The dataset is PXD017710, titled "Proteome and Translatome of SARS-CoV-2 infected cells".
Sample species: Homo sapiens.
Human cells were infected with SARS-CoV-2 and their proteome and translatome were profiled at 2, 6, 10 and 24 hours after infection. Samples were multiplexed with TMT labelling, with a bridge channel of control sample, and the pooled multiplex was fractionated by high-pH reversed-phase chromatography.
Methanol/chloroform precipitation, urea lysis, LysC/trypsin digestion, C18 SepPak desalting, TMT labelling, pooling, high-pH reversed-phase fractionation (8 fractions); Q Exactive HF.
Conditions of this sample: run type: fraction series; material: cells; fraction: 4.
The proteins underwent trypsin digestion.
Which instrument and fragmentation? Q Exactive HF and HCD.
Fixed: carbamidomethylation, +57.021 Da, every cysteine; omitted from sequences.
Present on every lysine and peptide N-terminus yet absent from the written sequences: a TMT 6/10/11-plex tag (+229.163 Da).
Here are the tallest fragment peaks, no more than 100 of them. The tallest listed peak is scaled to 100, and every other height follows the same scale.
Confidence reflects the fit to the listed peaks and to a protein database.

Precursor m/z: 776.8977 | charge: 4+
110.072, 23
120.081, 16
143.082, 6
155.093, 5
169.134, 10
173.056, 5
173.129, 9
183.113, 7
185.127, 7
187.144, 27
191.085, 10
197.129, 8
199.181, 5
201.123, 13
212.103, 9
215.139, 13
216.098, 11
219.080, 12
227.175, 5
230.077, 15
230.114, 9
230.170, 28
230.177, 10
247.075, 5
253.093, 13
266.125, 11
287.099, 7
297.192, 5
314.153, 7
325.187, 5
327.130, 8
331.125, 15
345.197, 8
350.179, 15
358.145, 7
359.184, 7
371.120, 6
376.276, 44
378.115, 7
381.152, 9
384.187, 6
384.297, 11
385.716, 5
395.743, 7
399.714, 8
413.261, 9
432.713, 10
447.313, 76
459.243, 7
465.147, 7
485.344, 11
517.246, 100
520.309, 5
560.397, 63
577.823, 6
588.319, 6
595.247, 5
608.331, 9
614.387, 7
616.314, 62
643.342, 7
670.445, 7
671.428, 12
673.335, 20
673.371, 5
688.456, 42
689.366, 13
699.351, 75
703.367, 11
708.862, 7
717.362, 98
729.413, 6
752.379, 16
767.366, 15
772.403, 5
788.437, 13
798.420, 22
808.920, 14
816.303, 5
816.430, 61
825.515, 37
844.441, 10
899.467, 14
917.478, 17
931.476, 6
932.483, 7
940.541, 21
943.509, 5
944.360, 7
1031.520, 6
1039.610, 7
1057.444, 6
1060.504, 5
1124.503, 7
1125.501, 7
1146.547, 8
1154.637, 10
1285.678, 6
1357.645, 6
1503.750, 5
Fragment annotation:
mz,ion
376.276,y1 +K
447.313,y2 +A
560.397,y3 +I
688.456,y4 +Q
825.515,y5 +H
413.261,y5(2+)
940.541,y6 +D
1039.610,y7 +V
520.309,y7(2+)
1154.637,y8 +D
577.823,y8(2+)
1285.678,y9 +M
643.342,y9(2+)
708.862,y10(2+) +M
1503.750,y11 +S
752.379,y11(2+)
808.920,y12(2+) +L
345.197,b1 +D
517.246,b3 +GD
616.314,b4 +V
717.362,b5 +T
816.430,b6 +V
917.478,b7 +T
1031.520,b8 +N
1146.547,b9 +D
670.445,y4-H2O
671.428,y4-NH3
699.351,b5-H2O
798.420,b6-H2O
899.467,b7-H2O
1357.645,b12-H2O
588.319,a4
689.366,a5
788.437,a6
173.056,GD internal
173.129,VT-CO internal
183.113,VT-H2O internal
185.127,IA internal
187.144,TI-CO internal
191.085,SM-CO internal
197.129,TI-H2O internal
199.181,IL-CO internal
201.123,VT internal
212.103,GAT-H2O internal
215.139,TI internal
216.098,TN internal
219.080,SM internal
227.175,IL internal
230.077,ND internal
230.114,GAT internal
247.075,MD internal
253.093,DH internal
266.125,HQ internal
287.099,NDG internal
331.125,TND internal
378.115,MMD internal
381.152,DHQ internal
465.147,SMMD internal
110.072,Imm-H
230.170,cleaved tag
Proposed sequence: DGDVTVTNDGATILSMMDVDHQIAK (prob. 0.99)
Formula: C125[13C]8H220N32[15N]2O46S2
Calculated mass: 3103.5571 Da
Backbone bonds with an ion: 20 of 24
Source protein: T-complex protein 1 subunit epsilon (CCT5, P48643)
Protein positions: 65-89
Protein's organism: Homo sapiens
Observed mass: 3103.562 Da
Residues whose order the peaks leave open: G2-D3, G10-I13